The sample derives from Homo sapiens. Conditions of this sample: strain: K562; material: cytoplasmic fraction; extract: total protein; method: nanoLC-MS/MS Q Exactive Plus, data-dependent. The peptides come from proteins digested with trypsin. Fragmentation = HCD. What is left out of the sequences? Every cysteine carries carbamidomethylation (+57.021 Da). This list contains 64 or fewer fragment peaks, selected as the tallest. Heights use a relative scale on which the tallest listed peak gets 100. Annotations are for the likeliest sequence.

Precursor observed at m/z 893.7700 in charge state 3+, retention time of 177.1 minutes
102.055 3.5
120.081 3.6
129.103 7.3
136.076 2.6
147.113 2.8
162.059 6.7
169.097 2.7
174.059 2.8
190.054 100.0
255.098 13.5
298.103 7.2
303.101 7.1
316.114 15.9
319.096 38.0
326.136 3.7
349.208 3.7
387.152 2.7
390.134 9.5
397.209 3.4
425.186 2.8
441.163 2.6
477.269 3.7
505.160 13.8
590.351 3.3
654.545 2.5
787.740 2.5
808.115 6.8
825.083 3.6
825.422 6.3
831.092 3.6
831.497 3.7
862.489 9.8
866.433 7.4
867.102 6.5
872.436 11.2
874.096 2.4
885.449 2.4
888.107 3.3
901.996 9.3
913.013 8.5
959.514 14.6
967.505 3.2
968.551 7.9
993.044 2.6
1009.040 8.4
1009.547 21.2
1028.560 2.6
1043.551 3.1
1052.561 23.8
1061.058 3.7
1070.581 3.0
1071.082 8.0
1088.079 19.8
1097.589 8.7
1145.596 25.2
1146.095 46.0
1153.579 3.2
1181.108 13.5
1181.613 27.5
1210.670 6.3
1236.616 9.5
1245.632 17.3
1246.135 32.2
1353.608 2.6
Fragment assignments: 190.054 = b_1, 1146.095 = y_20++ iso1, 319.096 = b_2, 1246.135 = y_22++ iso1, 1181.613 = y_21++ iso1, 1145.596 = y_20++, 1052.561 = y_18++, 1088.079 = y_19++, 1245.632 = y_22++, 316.114 = int EAD, 959.514 = y_16++, 505.160 = b_4, 1181.108 = y_21++, 255.098 = b_2-CH4SO, 872.436 = precursor-CH4SO+++, 390.134 = b_3, 1236.616 = y_22-H2O++, 901.996 = y_15++, 1097.589 = y_9, 1009.040 = y_17++, 968.551 = y_8, 129.103 = y_1-H2O, 298.103 = int EAD-H2O, 162.059 = a_1, 1210.670 = y_10, 349.208 = y_3, 326.136 = b_3-CH4SO, 477.269 = y_4, 831.497 = y_7, 120.081 = immonium F, 102.055 = immonium E, 590.351 = y_5, 1043.551 = y_18-H2O++, 147.113 = y_1, 387.152 = int EADA, 441.163 = b_4-CH4SO, 787.740 = y_21+++
Top hit: (ac)-M(ox)EADASVDMFSKVLEHQLLQTTK (99%)
Modifications: acetylation on the N-terminus and oxidation on M1
Molecular formula: C115H187N29O40S2
Monoisotopic mass: 2678.2932 Da
Cleavages seen: 16 of 22
Source protein: Thioredoxin domain-containing protein 9 (TXNDC9, O14530)
Location: 1-23
Taxon: Homo sapiens
Precursor neutral mass: 2678.288 Da
Residues the ladder does not order: M9-V13, Q17-L18